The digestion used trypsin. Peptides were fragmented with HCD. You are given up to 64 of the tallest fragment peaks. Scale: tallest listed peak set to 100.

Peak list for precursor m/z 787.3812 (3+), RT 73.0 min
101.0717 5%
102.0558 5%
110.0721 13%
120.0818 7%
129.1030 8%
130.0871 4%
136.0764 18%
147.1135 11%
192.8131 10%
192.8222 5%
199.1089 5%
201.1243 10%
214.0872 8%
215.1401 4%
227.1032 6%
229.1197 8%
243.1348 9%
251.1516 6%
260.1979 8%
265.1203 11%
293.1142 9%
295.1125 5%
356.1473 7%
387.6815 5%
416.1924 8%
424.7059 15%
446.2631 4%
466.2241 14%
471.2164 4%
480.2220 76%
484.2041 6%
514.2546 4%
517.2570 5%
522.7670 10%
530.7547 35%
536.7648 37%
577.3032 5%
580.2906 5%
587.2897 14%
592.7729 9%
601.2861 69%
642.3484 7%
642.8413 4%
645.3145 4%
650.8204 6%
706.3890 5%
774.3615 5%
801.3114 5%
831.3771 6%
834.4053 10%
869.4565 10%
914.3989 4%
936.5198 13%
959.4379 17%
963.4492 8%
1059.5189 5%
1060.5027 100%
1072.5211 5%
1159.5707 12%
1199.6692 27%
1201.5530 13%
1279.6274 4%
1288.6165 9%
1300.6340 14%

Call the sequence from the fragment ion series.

With m/z 787.3812 and charge 3+, the precursor has a neutral mass of 2359.122 Da.

y ions: C-terminus first, starting mass water plus a proton (19.018):
y1 147.1135: +128.0957 = K
y2 260.1979: +113.0844 = L/I
y? 446.2631: +186.0652 = a gap that could be W, or A + D, or E + G
y? 577.3032: +131.0401 = M
y? 834.4053: +257.1021 = a gap that could be A + W, or C(+57.02) + P, or E + Q
y? 963.4492: +129.0439 = E
y? 1060.5027: +97.0535 = P
y? 1159.5707: +99.0680 = V
y? 1288.6165: +129.0458 = E
Interval from the last y ion to the full peptide (MH+): 1071.51 = residues not identified by this step

Stepping through the b ions from the N-terminus, beginning from a proton (1.007):
b2 251.1516: +250.1443 = a gap that could be H + L/I
b4 517.2570: +266.1054 = a gap that could be E + H
b5 645.3145: +128.0575 = Q
b6 774.3615: +129.0470 = E
b7 831.3771: +57.0156 = G
b8 959.4379: +128.0608 = Q
b9 1072.5211: +113.0832 = L/I
b11 1300.6340: +228.1129 = a gap that could be D + L/I, or E + V, or M + P

From these steps alone: (250.1443 Da)(266.1054 Da)QEGQLEVPE(257.1021 Da)M(186.0652 Da)LK. I and L are not distinguished.

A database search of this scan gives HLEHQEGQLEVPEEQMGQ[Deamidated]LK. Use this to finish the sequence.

Gap 250.1443 -> HL (250.143)
Gap 266.1054 -> EH (266.102)
Gap 257.1021 -> EQ (257.101)
Gap 186.0652 -> GQ[Deamidated] (186.064)
Peptide mass: 2359.111 Da (calculated).

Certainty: high, 99%
Peak assignments: 101.0717 -> Q immonium | 102.0558 -> E immonium | 110.0721 -> H immonium | 129.1030 -> y1-H2O | 130.0871 -> y1-NH3 | 147.1135 -> y1 | 199.1089 -> int(PE-CO) | 201.1243 -> int(EV-CO) | 215.1401 -> int(LE-CO) | 227.1032 -> int(PE) | 229.1197 -> int(EV) | 243.1348 -> int(LE) | 251.1516 -> b2 | 260.1979 -> y2 | 356.1473 -> int(PEE) | 387.6815 -> b6 2+ | 416.1924 -> b7 2+ | 446.2631 -> y4 | 471.2164 -> b8-H2O 2+ | 480.2220 -> b8 2+ | 484.2041 -> int(PEEQ) | 517.2570 -> b4 | 530.7547 -> y9 2+ | 536.7648 -> b9 2+ | 577.3032 -> y5 | 580.2906 -> y10 2+ | 592.7729 -> b10-NH3 2+ | 601.2861 -> b10 2+ | 645.3145 -> b5 | 650.8204 -> b11 2+ | 774.3615 -> b6 | 831.3771 -> b7 | 834.4053 -> y7 | 959.4379 -> b8 | 963.4492 -> y8 | 1060.5027 -> y9 | 1072.5211 -> b9 | 1159.5707 -> y10 | 1288.6165 -> y11 | 1300.6340 -> b11